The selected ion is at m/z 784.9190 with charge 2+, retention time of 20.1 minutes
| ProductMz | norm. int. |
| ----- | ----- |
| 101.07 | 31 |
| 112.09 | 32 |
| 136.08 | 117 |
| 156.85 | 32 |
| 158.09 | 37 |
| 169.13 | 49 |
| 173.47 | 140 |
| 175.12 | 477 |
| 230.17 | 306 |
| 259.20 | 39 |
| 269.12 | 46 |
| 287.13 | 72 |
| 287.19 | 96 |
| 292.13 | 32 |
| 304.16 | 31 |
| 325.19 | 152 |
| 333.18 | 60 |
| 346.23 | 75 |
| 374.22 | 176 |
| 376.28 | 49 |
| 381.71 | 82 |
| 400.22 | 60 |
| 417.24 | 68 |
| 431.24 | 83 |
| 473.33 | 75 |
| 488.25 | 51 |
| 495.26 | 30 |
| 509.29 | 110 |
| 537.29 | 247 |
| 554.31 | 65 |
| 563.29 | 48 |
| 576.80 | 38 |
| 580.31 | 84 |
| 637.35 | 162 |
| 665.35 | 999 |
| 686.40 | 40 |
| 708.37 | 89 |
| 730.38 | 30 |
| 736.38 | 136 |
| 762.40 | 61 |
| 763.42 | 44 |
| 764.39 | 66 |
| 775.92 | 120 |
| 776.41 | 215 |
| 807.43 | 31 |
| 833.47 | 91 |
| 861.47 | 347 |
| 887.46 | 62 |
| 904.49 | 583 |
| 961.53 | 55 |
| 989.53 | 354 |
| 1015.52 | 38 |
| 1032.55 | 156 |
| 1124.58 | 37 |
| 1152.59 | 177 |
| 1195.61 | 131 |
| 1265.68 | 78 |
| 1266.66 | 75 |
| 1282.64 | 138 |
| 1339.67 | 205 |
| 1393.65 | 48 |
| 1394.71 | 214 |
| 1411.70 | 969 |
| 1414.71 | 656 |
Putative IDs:
#1 (tmt)-GSYQPVQYLER	0.99
Calculated mass: 1567.8197 Da
Precursor mass error: +2.4 ppm
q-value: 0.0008
Species: Chlamydomonas reinhardtii
Measured neutral mass: 1567.823 Da
Stretches of unproven order: none
Annotated peaks:
- imm. Q, 101.07
- imm. R-NH3, 112.09
- imm. Y, 136.08
- y1-NH3, 158.09
- y1, 175.12
- intact tag, 230.17
- a1, 259.20
- y2-NH3, 287.13
- b1, 287.19
- int. YQ, 292.13
- y2, 304.16
- int. QPV, 325.19
- a2, 346.23
- b2, 374.22
- y3-NH3, 400.22
- y3, 417.24
- int. YQPV, 488.25
- a3, 509.29
- b3, 537.29
- y4-NH3, 563.29
- y4, 580.31
- a4, 637.35
- b4, 665.35
- y5, 708.37
- int. PVQYLE, 730.38
- b5, 762.40
- prec-H2O++, 775.92
- prec-NH3++, 776.41
- y6, 807.43
- a6, 833.47
- b6, 861.47
- y7-NH3, 887.46
- y7, 904.49
- a7, 961.53
- b7, 989.53
- y8-NH3, 1015.52
- y8, 1032.55
- b8, 1152.59
- y9, 1195.61
- b9, 1265.68
- y10, 1282.64
- b10, 1394.71

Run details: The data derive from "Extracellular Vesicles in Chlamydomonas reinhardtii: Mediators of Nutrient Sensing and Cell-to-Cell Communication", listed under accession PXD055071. Source organism: Chlamydomonas reinhardtii. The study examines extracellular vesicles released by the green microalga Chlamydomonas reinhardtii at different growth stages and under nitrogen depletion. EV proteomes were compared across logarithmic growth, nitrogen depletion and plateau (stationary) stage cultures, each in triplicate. Sample details: material: extracellular vesicles from culture medium. Protease: trypsin. Recorded with HCD fragmentation (instrument: Orbitrap Fusion).